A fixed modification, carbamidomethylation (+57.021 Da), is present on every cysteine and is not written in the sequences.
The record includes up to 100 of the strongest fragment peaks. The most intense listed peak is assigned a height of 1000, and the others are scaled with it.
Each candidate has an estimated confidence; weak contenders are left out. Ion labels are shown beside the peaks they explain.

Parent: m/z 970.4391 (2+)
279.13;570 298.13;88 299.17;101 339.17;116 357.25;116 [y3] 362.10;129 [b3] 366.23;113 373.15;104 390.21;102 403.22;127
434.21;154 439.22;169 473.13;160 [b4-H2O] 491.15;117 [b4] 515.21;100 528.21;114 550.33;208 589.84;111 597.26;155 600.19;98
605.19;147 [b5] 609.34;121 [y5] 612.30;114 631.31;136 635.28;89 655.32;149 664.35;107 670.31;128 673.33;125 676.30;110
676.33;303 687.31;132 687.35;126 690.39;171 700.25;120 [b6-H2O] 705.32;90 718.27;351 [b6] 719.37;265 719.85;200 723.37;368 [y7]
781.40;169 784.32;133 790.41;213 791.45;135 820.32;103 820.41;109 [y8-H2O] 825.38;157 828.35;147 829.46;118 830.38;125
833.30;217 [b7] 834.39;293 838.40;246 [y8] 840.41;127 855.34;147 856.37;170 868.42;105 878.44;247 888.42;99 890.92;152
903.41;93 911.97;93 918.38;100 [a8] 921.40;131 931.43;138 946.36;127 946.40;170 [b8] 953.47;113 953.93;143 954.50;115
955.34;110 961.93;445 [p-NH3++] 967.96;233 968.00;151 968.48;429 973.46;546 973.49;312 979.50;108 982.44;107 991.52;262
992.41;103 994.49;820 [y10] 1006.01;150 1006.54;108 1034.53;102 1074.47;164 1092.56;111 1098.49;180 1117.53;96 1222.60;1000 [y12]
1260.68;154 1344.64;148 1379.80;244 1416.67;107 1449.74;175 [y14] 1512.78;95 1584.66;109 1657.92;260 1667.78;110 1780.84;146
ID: DDMENLDLGVDGGDHPLK
How sure: firm
Modified residues: none
Theoretical neutral mass: 1938.8629 Da
Error: +0.4 ppm
Matched intensity: 28%
Source protein: Sorting nexin 2A (SNX2A, Q8L5Z7)
Position in protein: 20-37
Species: Arabidopsis thaliana
Neutral mass: 1938.864 Da
Order taken from the database: D1-M3, G9-V10, D14-H15, P16-K18

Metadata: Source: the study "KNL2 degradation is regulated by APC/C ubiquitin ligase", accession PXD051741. Source species: Arabidopsis thaliana. Enzyme: trypsin. Measurements were performed with maXis as the instrument.